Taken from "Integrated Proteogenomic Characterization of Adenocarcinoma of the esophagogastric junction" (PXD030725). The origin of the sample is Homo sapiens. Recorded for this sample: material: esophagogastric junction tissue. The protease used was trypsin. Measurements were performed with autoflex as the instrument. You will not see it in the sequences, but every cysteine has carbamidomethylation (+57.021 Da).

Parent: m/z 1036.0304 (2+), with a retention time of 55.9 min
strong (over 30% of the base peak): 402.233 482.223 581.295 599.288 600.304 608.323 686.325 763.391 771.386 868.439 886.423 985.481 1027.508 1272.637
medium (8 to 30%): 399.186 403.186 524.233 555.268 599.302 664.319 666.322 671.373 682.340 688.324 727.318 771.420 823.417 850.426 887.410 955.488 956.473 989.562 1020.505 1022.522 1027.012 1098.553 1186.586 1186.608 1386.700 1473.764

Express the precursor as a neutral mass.
Computed: 2070.046 Da. Method: (m/z − 1.00728) × 2.

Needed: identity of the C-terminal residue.
It is arginine (R).

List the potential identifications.
PTEATVSLSSLVDYPHQAR
Confidence: 99%

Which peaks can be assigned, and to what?
y5 608.32; y6 771.39; y11 1272.64; b5-H2O 482.22; b7 686.33; y8 985.48; b9-H2O 868.44; precursor-NH3^2+ 1027.51; y7 886.42; b6-H2O 581.30; b4 399.19; b6 599.30; precursor-H2O^2+ 1027.01; y9 1098.55